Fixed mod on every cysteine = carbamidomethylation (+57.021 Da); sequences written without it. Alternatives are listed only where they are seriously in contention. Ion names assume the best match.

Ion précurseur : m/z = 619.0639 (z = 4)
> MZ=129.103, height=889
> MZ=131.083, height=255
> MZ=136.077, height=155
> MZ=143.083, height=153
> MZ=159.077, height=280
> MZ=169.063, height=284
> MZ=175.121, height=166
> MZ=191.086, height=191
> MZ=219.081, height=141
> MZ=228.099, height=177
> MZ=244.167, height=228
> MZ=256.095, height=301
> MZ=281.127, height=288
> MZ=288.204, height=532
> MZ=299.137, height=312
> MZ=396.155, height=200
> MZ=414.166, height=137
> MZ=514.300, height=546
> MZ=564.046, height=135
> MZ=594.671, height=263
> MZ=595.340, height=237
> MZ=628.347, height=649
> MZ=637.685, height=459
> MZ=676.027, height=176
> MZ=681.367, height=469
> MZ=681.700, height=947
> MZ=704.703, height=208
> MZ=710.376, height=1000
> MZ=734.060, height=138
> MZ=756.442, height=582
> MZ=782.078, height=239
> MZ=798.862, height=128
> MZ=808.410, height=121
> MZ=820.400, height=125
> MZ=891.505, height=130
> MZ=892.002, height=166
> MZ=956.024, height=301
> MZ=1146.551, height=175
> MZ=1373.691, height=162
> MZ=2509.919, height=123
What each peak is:
175.121 y1
288.204 y2
514.300 y4
628.347 y5
756.442 y6
891.505 y15++
594.671 y15+++
956.024 y16++
637.685 y16+++
681.367 y17+++
710.376 y18+++
734.060 y19+++
782.078 y21+++
169.063 b2-H2O
256.095 b3-H2O
414.166 b5-H2O
159.077 a2
191.086 int(SM-CO)
219.081 int(SM)
681.700 y17+++ isotope
892.002 y15++ isotope
Candidates, best first:
* EGSASMEVLRTEAEQVKNPELR (0.99)
Formula: C102H173N31O38S | Matched intensity: 65% | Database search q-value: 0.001 | Organism: Trichoplusia ni | Measured neutral mass: 2472.226 Da | Order not shown by the fragments: G2-S3, V8-V16, P19-E20

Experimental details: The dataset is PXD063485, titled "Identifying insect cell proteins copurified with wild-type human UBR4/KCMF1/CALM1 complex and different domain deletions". The sample originates from Trichoplusia ni. The sample: strain: High Five cells; material: purified recombinant human UBR4/KCMF1/CALM1 complex with copurified insect proteins; extract: HisTrap affinity and size-exclusion purification. Cleaved with trypsin. Fragmentation was carried out by HCD, with Orbitrap Exploris 480 as the instrument.